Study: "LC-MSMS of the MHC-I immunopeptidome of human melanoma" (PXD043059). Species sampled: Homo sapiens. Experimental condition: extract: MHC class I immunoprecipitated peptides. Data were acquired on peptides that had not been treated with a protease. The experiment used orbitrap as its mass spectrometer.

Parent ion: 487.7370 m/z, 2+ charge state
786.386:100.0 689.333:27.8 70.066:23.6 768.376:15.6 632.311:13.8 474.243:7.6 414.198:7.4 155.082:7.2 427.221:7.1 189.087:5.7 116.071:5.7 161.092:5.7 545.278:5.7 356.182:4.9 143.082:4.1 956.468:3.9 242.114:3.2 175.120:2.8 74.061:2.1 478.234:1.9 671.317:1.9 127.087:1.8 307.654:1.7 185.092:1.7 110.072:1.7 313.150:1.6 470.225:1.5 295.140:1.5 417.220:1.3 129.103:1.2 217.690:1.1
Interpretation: STPGSAGNQR
Estimated confidence: high
Close rivals: none found
Modifications: none
Elemental formula: C37H63N15O16
Calculated mass: 973.4577 Da
Precursor mass error: +1.8 ppm
Bonds covered: 7 of 9
Residues whose order the peaks leave open: S1-T2, N8-Q9
Explained peaks: y8 786.386, y7 689.333, Imm-P 70.066, y8-18 768.376, y6 632.311, y4 474.243, PG internal 155.082, b2 189.087, a2 161.092, y5 545.278, PGS internal 242.114, y1 175.120, Imm-T 74.061, y7-18 671.317, PG-28 internal 127.087, y6-18^2+ 307.654, PGSA internal 313.150, y3 417.220